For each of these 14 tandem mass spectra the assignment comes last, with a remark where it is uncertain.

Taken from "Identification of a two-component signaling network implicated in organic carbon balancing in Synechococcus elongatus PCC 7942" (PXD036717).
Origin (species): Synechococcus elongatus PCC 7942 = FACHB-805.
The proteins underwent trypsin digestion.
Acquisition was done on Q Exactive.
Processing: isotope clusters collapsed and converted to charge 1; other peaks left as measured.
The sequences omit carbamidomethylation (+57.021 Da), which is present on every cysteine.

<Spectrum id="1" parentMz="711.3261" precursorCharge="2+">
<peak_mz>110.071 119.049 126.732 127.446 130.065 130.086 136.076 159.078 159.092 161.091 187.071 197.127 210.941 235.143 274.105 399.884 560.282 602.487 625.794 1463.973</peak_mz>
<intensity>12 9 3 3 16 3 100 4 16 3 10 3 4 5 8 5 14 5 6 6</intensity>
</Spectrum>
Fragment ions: none made
Hits: unidentified
Neutral mass: 1420.638 Da

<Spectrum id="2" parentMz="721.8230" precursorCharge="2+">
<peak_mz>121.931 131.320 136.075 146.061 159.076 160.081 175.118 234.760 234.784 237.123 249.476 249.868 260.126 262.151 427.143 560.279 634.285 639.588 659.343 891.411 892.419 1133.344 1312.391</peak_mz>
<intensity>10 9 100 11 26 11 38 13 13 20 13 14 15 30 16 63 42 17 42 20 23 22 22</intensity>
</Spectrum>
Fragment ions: none made
Hits: no peptide assigned
Neutral mass: 1441.631 Da

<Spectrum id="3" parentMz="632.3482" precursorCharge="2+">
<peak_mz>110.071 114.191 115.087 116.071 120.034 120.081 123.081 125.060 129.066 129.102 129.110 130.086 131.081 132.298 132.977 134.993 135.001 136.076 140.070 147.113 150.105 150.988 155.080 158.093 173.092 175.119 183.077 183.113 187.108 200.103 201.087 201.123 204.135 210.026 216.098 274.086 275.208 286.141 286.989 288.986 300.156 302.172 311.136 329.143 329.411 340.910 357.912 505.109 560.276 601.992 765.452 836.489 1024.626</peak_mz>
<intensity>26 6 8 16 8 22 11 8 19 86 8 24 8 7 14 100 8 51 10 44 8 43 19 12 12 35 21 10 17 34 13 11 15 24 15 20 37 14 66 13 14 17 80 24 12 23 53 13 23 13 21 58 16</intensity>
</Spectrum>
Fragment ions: 129.102 is y1-H2O, 311.136 is b3-H2O, 836.489 is y7, 136.076 is imm. Y, 147.113 is y1, 275.208 is y2, 329.143 is b3, 130.086 is y1-NH3, 765.452 is y6, 183.077 is b2-H2O, 300.156 is int. AID, 201.087 is b2, 173.092 is a2
Hits:
* EAQVAIDYVKK (0.80)
Neutral mass: 1262.682 Da

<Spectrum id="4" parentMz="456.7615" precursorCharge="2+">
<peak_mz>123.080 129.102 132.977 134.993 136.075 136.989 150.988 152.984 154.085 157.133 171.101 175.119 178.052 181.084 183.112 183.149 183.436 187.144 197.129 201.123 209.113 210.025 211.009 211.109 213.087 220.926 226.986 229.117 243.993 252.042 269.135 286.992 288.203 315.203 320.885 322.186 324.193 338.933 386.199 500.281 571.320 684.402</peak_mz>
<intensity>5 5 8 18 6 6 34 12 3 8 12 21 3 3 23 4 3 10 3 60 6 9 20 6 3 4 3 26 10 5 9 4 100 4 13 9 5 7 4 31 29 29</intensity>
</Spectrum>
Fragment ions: 288.203 is y2, 201.123 is a2, 500.281 is y4, 684.402 is y6, 571.320 is y5, 229.117 is b2, 175.119 is y1, 211.109 is b2-H2O, 324.193 is b3-H2O, 386.199 is y3-NH3, 213.087 is int. PD
Hits:
* EVIAPDLR (0.85)
Modifications: none | Neutral mass: 911.508 Da

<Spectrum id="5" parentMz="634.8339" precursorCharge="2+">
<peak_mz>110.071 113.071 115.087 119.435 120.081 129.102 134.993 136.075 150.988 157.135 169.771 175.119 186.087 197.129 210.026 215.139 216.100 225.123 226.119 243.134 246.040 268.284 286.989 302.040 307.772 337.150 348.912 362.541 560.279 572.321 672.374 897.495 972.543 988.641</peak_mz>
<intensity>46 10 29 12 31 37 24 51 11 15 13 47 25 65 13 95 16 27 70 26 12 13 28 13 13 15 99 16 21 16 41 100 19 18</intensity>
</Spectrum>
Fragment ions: 897.495 is y7, 215.139 is a2, 175.119 is y1, 672.374 is y5, 225.123 is b2-H2O, 243.134 is b2
Hits:
* ELEPQIQQQR (0.70)
Neutral mass: 1267.653 Da

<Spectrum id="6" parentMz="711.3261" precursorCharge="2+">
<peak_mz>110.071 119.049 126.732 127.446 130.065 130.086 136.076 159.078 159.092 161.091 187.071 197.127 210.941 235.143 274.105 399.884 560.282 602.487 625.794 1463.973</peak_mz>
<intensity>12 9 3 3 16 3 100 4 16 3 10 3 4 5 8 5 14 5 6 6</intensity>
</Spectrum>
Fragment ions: none made
Hits: unknown
Neutral mass: 1420.638 Da

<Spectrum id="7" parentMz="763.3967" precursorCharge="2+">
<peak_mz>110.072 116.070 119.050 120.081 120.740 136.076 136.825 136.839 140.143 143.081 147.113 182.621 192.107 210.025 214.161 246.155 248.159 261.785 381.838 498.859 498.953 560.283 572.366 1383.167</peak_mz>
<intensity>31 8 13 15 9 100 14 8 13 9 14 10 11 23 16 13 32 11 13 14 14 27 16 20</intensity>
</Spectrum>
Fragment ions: 248.159 is y2, 120.081 is imm. F, 147.113 is y1, 143.081 is b2
Hits:
* AAQVTIQSSGTFSTK (0.40)
Neutral mass: 1524.779 Da

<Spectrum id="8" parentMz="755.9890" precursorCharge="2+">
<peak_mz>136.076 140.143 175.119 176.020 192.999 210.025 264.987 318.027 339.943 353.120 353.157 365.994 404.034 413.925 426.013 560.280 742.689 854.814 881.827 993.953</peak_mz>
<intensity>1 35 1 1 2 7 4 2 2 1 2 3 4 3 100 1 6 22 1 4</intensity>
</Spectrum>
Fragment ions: none made
Hits: unassigned
Neutral mass: 1509.963 Da

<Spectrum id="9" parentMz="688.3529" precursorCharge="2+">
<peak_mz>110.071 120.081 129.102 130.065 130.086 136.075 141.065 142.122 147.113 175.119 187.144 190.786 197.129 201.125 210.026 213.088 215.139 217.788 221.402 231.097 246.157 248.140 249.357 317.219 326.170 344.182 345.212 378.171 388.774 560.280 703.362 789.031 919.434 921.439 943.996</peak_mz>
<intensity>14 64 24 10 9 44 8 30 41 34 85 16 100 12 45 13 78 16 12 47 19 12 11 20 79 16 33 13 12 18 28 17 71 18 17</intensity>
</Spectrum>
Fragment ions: 197.129 is b2-H2O, 187.144 is a2, 326.170 is b3-H2O, 215.139 is b2, 919.434 is y9, 231.097 is int. TE, 147.113 is y1, 703.362 is y7, 129.102 is y1-H2O, 317.219 is y3, 344.182 is b3, 213.088 is int. TE-H2O, 201.125 is int. LS, 130.086 is y1-NH3
Hits:
* ITELSEGEEAGIK (0.95)
Modifications: none | Neutral mass: 1374.691 Da

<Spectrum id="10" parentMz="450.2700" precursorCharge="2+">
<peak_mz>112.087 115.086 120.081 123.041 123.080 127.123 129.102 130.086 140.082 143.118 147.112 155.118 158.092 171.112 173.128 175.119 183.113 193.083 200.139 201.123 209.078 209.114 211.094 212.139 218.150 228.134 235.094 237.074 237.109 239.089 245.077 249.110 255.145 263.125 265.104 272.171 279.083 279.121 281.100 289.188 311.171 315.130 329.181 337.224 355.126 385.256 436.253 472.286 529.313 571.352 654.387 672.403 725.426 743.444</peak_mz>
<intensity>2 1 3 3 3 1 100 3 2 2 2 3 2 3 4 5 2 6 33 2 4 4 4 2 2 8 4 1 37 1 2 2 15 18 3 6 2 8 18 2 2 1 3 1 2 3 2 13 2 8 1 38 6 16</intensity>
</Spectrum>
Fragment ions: none made
Hits: no peptide assigned
Neutral mass: 898.525 Da

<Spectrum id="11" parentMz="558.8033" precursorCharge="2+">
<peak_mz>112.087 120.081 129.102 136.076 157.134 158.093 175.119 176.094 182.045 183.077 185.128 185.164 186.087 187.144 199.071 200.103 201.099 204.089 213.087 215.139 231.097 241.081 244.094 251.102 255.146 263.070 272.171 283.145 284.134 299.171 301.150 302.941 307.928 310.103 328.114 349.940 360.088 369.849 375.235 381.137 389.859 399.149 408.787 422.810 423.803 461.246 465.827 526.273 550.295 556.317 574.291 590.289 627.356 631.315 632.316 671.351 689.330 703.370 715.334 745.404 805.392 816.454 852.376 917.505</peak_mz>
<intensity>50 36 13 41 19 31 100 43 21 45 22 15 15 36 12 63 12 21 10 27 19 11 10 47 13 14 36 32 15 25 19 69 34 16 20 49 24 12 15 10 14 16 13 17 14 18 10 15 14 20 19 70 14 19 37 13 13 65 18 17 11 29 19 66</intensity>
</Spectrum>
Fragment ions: 175.119 is y1, 590.289 is y5, 917.505 is y8, 703.370 is y6, 200.103 is b2, 112.087 is imm. R-NH3, 183.077 is b2-NH3, 158.093 is y1-NH3, 816.454 is y7, 301.150 is b3, 550.295 is prec-NH3++
Hits:
* AQTLIAQSER (0.85)
Modifications: none | Neutral mass: 1115.592 Da

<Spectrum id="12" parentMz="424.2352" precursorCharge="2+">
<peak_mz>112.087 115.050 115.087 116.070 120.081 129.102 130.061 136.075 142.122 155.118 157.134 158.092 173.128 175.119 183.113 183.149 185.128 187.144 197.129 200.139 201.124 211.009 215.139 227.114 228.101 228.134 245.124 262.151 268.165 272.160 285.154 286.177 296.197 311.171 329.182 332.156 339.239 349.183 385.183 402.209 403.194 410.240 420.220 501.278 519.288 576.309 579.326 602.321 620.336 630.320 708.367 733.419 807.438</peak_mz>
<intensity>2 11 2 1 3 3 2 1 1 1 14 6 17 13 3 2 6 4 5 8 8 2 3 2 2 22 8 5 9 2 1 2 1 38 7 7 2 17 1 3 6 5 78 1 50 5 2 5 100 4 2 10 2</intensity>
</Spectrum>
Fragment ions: none made
Hits: no peptide assigned
Neutral mass: 846.456 Da

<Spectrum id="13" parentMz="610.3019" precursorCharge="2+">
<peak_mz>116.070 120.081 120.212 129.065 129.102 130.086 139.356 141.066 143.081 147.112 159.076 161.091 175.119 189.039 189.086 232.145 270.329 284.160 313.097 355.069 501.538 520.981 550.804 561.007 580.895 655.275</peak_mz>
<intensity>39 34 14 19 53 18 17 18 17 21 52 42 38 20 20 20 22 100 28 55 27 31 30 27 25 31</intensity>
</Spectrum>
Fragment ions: none made
Hits: no confident match
Neutral mass: 1218.589 Da

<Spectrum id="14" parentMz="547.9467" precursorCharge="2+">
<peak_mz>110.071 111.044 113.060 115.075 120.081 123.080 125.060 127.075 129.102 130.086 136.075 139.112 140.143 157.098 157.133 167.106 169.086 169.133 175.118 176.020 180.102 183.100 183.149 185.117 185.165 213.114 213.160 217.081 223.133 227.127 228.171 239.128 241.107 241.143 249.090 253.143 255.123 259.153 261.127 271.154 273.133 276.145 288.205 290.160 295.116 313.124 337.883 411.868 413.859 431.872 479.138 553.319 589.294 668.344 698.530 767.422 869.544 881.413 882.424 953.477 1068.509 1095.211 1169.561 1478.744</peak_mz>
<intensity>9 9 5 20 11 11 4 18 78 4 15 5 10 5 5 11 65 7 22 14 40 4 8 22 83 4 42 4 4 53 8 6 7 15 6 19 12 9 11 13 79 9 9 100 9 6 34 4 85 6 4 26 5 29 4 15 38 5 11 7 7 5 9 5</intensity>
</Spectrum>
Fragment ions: none made
Hits: none found
Neutral mass: 1093.879 Da